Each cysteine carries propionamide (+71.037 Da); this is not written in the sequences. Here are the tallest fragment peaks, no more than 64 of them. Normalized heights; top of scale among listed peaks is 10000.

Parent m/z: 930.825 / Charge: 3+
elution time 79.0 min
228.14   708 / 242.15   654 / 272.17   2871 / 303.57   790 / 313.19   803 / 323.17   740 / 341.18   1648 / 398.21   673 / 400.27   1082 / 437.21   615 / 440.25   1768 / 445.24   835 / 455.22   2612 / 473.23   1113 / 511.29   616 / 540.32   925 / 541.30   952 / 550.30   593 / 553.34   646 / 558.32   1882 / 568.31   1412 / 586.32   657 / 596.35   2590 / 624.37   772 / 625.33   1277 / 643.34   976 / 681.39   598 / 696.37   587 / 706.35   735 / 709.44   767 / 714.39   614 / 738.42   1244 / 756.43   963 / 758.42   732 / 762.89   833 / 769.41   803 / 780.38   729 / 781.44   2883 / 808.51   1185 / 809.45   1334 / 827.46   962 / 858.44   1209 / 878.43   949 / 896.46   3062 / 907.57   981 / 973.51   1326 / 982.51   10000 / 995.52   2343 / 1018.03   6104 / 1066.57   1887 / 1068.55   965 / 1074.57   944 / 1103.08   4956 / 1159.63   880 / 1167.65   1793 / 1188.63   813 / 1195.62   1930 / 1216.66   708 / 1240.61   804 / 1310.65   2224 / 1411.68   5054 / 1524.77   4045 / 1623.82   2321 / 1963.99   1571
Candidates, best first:
1. IGTSGGIGIAPGSVVITDEAVDSFFKPR | 0.99
Modified residues: none
Share of listed intensity explained: 79%
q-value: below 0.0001
Protein: Uridine phosphorylase (UPP2, A0AAF6DLQ4)
Position in protein: 185-212
Species: Bos taurus
Matched peaks:
- 228.14: int(GGI)
- 242.15: int(GIA)
- 272.17: y2
- 341.18: b4-H2O
- 398.21: b5-H2O
- 400.27: y3
- 445.24: a6
- 455.22: b6-H2O
- 473.23: b6
- 553.34: int(PGSVVI)
- 558.32: a7
- 568.31: b7-H2O
- 586.32: b7
- 625.33: b8-H2O
- 643.34: b8
- 706.35: y12++
- 738.42: b9-H2O
- 756.43: b9
- 762.89: y13++
- 781.44: y6
- 809.45: b10-H2O
- 827.46: b10
- 896.46: y7
- 973.51: y18-H2O++
- 982.51: y18++
- 995.52: y8
- 1018.03: y19++
- 1066.57: y9
- 1068.55: b13
- 1074.57: y20++
- 1103.08: y21++
- 1159.63: y22++
- 1167.65: b14
- 1195.62: y10
- 1216.66: y24++
- 1310.65: y11
- 1411.68: y12
- 1524.77: y13
- 1623.82: y14
- 1963.99: y18

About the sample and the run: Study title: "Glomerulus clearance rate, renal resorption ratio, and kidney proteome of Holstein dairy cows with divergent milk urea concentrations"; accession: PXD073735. Sample organism: Bos taurus. Protein digestion was performed with trypsin. For these measurements the instrument was Q Exactive HF.